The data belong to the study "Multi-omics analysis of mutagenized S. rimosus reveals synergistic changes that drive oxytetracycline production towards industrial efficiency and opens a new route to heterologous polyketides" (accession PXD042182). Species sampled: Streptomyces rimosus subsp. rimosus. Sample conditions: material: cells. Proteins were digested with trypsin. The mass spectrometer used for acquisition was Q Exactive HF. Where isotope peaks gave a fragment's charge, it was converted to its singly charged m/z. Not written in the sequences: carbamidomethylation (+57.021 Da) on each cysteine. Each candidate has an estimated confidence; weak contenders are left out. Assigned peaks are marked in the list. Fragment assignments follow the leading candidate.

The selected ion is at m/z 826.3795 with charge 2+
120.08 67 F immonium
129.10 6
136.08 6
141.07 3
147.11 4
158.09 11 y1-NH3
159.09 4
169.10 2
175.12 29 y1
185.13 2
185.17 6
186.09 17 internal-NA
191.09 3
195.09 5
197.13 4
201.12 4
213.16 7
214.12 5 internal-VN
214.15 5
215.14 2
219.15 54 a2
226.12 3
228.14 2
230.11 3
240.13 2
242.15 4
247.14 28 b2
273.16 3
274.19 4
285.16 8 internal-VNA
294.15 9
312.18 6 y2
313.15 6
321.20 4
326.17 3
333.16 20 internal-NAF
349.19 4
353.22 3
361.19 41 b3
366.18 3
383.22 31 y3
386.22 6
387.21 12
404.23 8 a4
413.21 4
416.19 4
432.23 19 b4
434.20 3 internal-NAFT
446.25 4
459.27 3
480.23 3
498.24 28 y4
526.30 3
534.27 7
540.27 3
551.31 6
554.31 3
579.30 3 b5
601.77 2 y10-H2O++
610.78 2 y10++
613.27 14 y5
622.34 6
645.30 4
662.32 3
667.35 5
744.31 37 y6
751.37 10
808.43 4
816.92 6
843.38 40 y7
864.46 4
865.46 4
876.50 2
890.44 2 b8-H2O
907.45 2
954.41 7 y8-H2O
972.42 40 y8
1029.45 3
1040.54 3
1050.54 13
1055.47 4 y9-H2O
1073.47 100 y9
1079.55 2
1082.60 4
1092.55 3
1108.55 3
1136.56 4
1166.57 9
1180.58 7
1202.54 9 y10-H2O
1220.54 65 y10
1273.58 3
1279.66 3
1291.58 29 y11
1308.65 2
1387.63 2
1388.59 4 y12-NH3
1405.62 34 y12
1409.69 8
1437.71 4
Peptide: FVNAFTEVMDDAHR (prob. 0.99)
Modifications: none
Protein match: Putrescine aminotransferase (patA1, A0ABY3YVX3)